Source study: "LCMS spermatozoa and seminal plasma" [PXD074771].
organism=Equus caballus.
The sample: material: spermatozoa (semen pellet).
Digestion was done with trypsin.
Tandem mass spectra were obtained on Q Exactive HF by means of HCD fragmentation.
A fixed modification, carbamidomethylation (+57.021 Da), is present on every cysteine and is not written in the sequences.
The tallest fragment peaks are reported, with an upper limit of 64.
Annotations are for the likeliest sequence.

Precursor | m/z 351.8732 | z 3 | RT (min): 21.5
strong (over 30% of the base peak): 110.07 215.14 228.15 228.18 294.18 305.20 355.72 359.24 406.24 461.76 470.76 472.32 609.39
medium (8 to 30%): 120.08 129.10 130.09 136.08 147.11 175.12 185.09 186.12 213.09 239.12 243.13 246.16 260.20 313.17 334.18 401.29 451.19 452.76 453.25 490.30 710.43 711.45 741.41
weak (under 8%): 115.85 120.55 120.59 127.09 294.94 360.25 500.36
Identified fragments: 175.12 -> y(1); 246.16 -> y(2); 359.24 -> y(3); 472.32 -> y(4); 609.39 -> y(5); 305.20 -> y(5)(2+); 710.43 -> y(6); 355.72 -> y(6)(2+); 406.24 -> y(7)(2+); 470.76 -> y(8)(2+); 243.13 -> b(2); 228.15 -> y(4)-NH3(2+); 461.76 -> y(8)-H2O(2+); 215.14 -> a(2); 239.12 -> int TH; 453.25 -> int TTHL; 110.07 -> imm H
Interpretation: LETTHLLAR (99%)
PTMs: none | Formula: C46H80N14O14 | Precursor mass error: -0.1 ppm | Intensity explained: 65% | Cleavages seen: 8 of 8 | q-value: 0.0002 | Source protein: Short chain dehydrogenase/reductase family 39U member 1 (SDR39U1, A0A9L0S8Y2) | Residues: 123-131 | Organism: Equus caballus | Neutral mass: 1052.598 Da